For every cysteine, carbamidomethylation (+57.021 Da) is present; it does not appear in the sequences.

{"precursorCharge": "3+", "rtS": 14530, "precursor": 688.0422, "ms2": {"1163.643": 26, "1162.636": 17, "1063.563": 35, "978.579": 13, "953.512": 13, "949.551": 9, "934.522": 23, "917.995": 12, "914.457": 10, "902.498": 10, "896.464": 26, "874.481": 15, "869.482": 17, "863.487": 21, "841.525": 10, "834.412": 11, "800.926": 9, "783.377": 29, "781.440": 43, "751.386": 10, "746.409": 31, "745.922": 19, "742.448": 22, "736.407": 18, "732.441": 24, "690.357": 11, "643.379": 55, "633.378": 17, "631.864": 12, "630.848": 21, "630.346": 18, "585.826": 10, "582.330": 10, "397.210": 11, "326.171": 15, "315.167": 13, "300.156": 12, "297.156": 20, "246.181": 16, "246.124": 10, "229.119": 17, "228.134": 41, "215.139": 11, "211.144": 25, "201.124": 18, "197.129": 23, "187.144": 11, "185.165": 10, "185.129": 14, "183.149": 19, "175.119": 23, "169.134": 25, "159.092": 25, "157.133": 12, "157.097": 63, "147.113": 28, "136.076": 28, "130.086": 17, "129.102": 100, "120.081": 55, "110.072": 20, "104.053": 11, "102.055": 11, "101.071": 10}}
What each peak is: 110.072 immonium H; 129.102 a1; 130.086 y1-NH3; 147.113 y1; 157.097 b1; 159.092 immonium W; 169.134 internal VP-CO; 197.129 internal VP; 201.124 internal DL-CO; 228.134 b2; 229.119 internal DL; 246.181 y2; 297.156 b3-H2O; 300.156 internal ADL; 315.167 b3; 582.330 y12(2+); 631.864 y13(2+); 643.379 y7; 742.448 y8; 745.922 y15(2+); 781.440 y16(2+); 874.481 y17(2+); 917.995 y18(2+); 953.512 y19(2+); 978.579 y10; 1163.643 y12
Best candidate: [+43.0058]-IASWADLVNAHVVPGSGVVK - confident
Modified residues: carbamylation on the N-terminus
Chemical formula: C93H148N26O27
Calculated monoisotopic mass: 2061.1007 Da
Matched intensity: 51%
Protein match: Uridine 5'-monophosphate synthase (UMPS, P11172)
Position in protein: 333-352
Species: Homo sapiens
Order taken from the database: D6-L7, N9-A10, H11-V12, P14-V18

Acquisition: Species: Homo sapiens. Recorded for this sample: material: cell line; strain: SNU119. Cleavage enzyme: trypsin. These are HCD spectra.